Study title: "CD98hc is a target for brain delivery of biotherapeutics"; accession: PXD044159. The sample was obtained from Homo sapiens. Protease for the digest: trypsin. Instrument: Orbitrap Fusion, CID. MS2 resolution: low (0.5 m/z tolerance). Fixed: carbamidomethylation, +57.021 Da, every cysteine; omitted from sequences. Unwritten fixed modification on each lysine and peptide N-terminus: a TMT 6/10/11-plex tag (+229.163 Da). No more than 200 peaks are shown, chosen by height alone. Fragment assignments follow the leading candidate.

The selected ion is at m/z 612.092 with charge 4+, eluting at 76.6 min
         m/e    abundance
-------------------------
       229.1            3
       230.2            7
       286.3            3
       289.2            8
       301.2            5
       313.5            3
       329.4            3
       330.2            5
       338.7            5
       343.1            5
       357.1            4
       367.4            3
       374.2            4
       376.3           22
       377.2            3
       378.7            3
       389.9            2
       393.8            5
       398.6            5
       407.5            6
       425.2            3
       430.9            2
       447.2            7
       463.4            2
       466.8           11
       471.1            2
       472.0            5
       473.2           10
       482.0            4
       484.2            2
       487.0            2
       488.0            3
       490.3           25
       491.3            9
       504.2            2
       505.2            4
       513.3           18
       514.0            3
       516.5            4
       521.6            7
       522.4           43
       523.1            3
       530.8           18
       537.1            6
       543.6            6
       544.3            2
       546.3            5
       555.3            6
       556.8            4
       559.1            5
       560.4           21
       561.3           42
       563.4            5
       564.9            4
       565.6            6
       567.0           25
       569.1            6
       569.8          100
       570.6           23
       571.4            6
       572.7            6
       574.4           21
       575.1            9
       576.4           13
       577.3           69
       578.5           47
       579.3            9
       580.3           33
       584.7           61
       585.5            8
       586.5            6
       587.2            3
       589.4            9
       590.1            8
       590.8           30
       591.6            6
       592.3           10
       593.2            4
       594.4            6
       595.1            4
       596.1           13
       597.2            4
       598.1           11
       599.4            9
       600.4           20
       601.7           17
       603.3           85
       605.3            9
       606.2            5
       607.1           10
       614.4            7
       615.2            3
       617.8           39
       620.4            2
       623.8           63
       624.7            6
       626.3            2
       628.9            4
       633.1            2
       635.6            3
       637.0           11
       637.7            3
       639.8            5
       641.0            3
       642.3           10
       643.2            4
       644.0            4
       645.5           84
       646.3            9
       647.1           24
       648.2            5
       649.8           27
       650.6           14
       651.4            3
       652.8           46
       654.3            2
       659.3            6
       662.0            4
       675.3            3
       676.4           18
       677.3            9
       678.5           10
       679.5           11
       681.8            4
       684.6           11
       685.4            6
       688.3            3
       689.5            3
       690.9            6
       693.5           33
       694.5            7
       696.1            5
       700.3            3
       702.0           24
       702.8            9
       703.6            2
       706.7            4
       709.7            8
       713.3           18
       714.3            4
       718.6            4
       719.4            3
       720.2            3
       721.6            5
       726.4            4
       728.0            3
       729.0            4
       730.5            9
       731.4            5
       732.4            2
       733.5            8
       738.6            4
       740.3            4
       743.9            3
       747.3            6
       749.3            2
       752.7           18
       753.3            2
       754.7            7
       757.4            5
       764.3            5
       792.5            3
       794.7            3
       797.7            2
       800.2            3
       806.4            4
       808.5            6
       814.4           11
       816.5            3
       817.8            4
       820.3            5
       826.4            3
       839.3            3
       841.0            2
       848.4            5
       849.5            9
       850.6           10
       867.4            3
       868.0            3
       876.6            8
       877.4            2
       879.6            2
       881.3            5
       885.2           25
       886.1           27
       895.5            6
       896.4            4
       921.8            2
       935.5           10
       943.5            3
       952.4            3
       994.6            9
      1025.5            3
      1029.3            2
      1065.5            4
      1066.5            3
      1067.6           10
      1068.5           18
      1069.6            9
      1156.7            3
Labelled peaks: 569.8 b10-H2O^2 | 645.5 y11^2 | 577.3 y3 | 522.4 b9^2 | 693.5 b13^2 | 649.8 b12^2 | 490.3 y2 | 702.0 y12^2 | 376.3 y1 | 574.4 y9^2 | 560.4 y3-NH3 | 530.8 y8^2 | 752.7 y13^2 | 713.3 b6 | 676.4 y4 | 814.4 b7 or b15^2 | 466.8 y7^2 | 684.6 b13-H2O^2 | 642.3 b5 | 473.2 y2-NH3 | 491.3 y2 13C | 677.3 y4 13C | 605.3 b11-H2O^2 | 289.2 y3^2 | 876.6 b17-H2O^2 | 643.2 b5 13C | 714.3 b6 13C | 377.2 y1 13C | 1156.7 b10
Putative peptide: QAAAAATQTIAASQNAAVSNK (very high)
Modified residues: only the fixed ones
Chemical formula: C97[13C]8H179N29[15N]2O35
Monoisotopic mass: 2444.3389 Da
Protein match: Talin-2 (TLN2, Q9Y4G6)
Position in protein: 926-946
Neutral mass: 2444.339 Da
Stretches of unproven order: Q1-A5, T7-Q8, N15-A17